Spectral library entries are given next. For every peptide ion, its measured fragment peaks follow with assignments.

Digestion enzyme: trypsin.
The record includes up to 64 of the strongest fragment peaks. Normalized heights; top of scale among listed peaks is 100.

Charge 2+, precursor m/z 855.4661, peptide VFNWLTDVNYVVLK
120.081 40 F immonium
129.098 16
136.075 14 Y immonium
147.113 17 y_1+
159.092 17 W immonium
169.118 6
173.121 7
175.119 5
183.137 10
187.111 8
199.147 7
201.120 13
211.137 11
213.125 7
215.131 7
219.135 8
219.149 41 a_2+
229.131 8 b_2-H2O+
247.144 30 b_2+
259.143 10
260.196 14 y_2+
262.119 18 internal-FN
273.135 27 internal-NW-CO
301.129 17 internal-NW
324.229 6
359.265 16 y_3+
361.188 46 b_3+
377.184 10 internal-VNY
387.199 7
397.203 6
414.215 13 internal-NWL
448.194 9 internal-FNW
458.327 11 y_4+
476.251 7 internal-VNYV
516.263 9
519.272 16 a_4+
547.263 8 b_4+
591.277 6
593.251 10
615.331 9
621.397 7 y_5+
643.321 9 b_5-NH3+
647.303 6
675.304 6
689.332 10
692.326 14
706.342 8
735.455 14
745.361 7
763.365 8
773.379 8
783.384 8
791.388 11
805.408 9
809.370 6
834.513 16 y_7+
904.474 5
949.538 28 y_8+
1050.582 100 y_9+
1145.648 5 y_10-H2O+
1163.670 64 y_10+
1349.753 20 y_11+
1463.796 12 y_12+
1692.886 6
Match probability: 99%